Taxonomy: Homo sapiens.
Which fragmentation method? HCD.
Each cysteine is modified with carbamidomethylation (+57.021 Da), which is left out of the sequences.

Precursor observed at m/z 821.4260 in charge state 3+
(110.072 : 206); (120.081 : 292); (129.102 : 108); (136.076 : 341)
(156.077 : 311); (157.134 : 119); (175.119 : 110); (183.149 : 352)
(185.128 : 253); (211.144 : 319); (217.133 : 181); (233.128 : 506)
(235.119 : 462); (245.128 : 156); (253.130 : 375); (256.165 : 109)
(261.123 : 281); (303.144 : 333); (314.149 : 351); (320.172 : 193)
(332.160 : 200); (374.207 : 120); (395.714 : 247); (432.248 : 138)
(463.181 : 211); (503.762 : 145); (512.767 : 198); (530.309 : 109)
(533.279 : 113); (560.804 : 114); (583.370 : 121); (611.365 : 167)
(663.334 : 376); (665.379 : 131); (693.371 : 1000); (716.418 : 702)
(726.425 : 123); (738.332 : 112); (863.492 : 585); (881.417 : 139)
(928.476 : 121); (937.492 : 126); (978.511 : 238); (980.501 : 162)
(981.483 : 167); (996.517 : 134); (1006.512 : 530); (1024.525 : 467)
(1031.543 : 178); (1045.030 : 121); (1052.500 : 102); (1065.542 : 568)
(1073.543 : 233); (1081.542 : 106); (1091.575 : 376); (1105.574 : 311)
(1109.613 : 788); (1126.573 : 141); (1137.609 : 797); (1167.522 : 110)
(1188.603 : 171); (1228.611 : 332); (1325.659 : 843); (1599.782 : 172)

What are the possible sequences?
1. YRPLYPFSLPYSDFPRPLPH (0.99)

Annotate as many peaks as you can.
693.371 b5+, 1325.659 y11+, 1137.609 b9+, 1109.613 a9+, 716.418 y6+, 863.492 y7+, 1065.542 y9+, 1006.512 b8-H2O+, 233.128 YP-CO internal, 1024.525 b8+, 235.119 y2-H2O+, 663.334 y11++, 253.130 y2+, 183.149 PL-CO internal, 314.149 PFS-H2O internal, 136.076 immonium Y, 303.144 b2-NH3+, 1228.611 y10+, 211.144 PL internal, 156.077 y1+, 1105.574 b18++, 120.081 immonium F, 261.123 YP internal, 395.714 b6++, 978.511 y8+, 463.181 PYSD internal, 110.072 immonium H, 332.160 PFS internal, 512.767 b8++, 320.172 b2+, 217.133 PF-CO internal, 1599.782 b13+, 245.128 PF internal, 503.762 b8-H2O++, 432.248 y7++, 665.379 a5+, 937.492 b7+, 374.207 PLY internal, 533.279 y9++, 530.309 b4+